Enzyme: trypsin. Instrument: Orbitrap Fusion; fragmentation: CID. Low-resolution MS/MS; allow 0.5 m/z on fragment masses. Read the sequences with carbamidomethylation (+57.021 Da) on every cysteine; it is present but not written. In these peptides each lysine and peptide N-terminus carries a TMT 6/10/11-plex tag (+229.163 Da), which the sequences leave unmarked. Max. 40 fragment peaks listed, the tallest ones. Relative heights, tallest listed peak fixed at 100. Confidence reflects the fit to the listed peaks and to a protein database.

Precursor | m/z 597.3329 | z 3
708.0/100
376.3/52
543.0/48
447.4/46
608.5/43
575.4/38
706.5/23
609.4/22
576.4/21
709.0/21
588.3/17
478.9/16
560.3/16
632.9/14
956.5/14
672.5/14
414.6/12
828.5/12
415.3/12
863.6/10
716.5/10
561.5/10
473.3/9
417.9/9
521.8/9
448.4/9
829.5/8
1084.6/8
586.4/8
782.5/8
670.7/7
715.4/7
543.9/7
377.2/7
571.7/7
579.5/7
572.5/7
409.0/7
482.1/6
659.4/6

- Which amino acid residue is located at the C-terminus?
  K, lysine.

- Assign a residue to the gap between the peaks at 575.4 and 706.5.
  The gap amounts to 131.1; the matching residue is methionine (M) at residue mass 131.0.

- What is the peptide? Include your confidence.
  LEQDLQQMQAK, 0.99

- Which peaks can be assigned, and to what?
  376.3 y1; 377.2 y1 iso1; 417.9 y5(2+); 447.4 y2; 448.4 y2 iso1; 478.9 b6(2+); 482.1 y6(2+); 543.0 b7(2+); 575.4 y3; 608.5 b8(2+); 672.5 b9(2+); 706.5 y4; 708.0 b10(2+); 715.4 b4; 828.5 b5; 956.5 b6; 1084.6 b7

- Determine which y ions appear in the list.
  y1, y2, y3, y4, y5 and y6.

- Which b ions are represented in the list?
  b4, b5, b6, b7, b8, b9 and b10.